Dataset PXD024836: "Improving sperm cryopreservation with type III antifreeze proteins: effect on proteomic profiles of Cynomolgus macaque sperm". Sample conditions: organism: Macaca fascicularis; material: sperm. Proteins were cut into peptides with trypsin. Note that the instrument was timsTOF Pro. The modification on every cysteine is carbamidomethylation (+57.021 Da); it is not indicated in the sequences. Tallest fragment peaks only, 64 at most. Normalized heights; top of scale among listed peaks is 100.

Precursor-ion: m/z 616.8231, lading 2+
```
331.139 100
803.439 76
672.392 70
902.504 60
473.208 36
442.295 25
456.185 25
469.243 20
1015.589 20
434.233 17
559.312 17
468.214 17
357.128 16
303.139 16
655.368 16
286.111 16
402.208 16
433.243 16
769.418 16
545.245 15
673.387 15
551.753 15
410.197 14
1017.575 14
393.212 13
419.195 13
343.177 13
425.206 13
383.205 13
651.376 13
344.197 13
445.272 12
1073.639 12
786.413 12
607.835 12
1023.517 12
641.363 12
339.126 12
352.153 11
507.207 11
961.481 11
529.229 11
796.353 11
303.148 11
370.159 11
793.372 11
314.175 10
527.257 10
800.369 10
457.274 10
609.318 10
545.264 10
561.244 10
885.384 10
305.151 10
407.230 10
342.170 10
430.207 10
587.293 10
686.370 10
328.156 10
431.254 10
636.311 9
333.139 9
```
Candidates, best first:
  CGLVMLNNLAK | 99%
Mods: only the fixed ones; Formula: C52H93N15O15S2; Calculated monoisotopic mass: 1231.6417 Da; Share of listed intensity explained: 39%; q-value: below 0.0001; Measured neutral mass: 1231.632 Da; Order taken from the database: C1-G2, N8-K11
Ions assigned:
a3 303.148
b3 331.139
internal-LVM 344.197
b4 430.207
y4 445.272
y5 559.312
b5 561.244
y6-NH3 655.368
y6 672.392
y7-NH3 786.413
y7 803.439
b8-NH3 885.384
y8 902.504
y9 1015.589